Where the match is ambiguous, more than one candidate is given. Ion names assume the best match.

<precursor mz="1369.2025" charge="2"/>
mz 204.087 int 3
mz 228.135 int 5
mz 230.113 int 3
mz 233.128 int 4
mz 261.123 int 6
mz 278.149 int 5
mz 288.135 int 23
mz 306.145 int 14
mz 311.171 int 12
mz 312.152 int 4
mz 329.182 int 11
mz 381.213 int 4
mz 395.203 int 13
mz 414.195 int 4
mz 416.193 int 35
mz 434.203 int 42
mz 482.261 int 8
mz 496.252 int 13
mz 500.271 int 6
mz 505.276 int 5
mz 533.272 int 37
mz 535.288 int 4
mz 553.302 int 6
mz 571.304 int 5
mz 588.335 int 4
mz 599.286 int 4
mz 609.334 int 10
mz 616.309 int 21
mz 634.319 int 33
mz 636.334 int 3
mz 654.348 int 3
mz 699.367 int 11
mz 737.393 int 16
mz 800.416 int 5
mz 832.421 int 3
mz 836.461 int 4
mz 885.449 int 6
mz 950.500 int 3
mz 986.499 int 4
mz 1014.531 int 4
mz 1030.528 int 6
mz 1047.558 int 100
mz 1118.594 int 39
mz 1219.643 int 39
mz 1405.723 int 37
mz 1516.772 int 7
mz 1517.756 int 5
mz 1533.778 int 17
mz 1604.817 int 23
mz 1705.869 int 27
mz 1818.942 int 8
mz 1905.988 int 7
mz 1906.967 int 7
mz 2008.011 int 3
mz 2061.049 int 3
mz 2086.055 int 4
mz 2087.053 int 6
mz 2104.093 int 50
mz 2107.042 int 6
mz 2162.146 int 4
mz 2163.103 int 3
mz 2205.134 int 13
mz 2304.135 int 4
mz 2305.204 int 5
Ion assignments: 395.203 y3+ | 496.252 y4+ | 609.334 y5+ | 737.393 y6+ | 836.461 y7+ | 950.500 y8+ | 1047.558 y9+ | 1118.594 y10+ | 1219.643 y11+ | 1405.723 y12+ | 1533.778 y13+ | 1604.817 y14+ | 1705.869 y15+ | 1818.942 y16+ | 1905.988 y17+ | 2104.093 y19+ | 2205.134 y20+ | 306.145 b2+ | 434.203 b3+ | 533.272 b4+ | 634.319 b5+ | 832.421 b7+ | 1030.528 y9-NH3+ | 2086.055 y19-H2O+ | 2087.053 y19-NH3+ | 288.135 b2-H2O+ | 416.193 b3-H2O+ | 616.309 b5-H2O+ | 1014.531 b9-H2O+ | 278.149 a2+ | 505.276 a4+ | 228.135 int. QV | 230.113 int. TQ | 311.171 int. PNV | 329.182 int. TQV | 500.271 int. PTSLT | 571.304 int. PTSLTA
Call: (cam)-FTQVTPTSLTAQWTAPNVQLTGYR
Estimated confidence: medium
Other possibilities: none in contention
Measured neutral mass: 2736.390 Da

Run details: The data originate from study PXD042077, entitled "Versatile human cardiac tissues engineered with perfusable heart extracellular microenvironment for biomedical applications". The material is from Sus scrofa domesticus. Experimental condition: material: decellularized heart extracellular matrix hydrogel. Peptides were generated by digestion with trypsin. Measured on Q Exactive HF (HCD).